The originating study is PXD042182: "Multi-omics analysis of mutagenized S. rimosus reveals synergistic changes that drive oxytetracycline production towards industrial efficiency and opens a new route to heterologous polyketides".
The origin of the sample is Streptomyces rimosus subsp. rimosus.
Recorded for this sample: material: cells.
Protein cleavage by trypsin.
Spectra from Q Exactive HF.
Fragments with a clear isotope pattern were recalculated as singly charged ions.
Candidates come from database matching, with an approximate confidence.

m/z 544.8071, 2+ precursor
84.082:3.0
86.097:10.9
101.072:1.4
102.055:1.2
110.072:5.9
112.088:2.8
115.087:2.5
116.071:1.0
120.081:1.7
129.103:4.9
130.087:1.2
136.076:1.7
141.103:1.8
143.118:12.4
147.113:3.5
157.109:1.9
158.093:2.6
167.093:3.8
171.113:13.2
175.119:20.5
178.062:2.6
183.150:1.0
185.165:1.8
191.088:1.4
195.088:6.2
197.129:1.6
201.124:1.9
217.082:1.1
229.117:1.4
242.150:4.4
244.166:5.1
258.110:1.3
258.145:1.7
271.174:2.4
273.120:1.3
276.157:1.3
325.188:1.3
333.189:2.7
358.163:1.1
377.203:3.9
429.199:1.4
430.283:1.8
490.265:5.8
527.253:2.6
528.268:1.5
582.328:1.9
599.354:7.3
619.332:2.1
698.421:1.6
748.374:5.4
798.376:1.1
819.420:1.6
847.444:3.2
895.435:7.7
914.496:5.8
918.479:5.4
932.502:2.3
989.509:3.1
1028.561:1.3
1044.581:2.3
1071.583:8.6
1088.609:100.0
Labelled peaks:
mz,ion
86.097,immonium L/I
112.088,immonium R-NH3
157.109,y1-H2O
158.093,y1-NH3
175.119,y1
273.120,y2-NH3
490.265,y4
582.328,b5-NH3
599.354,b5
698.421,b6
819.420,y7
914.496,b8
932.502,y8
1088.609,precursor
Peptide: RLTLDVTDR
Confidence: 0.99
Other possibilities: none close
PTMs: none; Molecular formula: C45H81N15O16; Monoisotopic mass: 1087.5986 Da; Precursor mass error: +1.0 ppm; Bonds covered: 5 of 8; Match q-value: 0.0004; Protein: Chaperone protein ClpB (clpB, A0ABY3Z426); Species: Streptomyces rimosus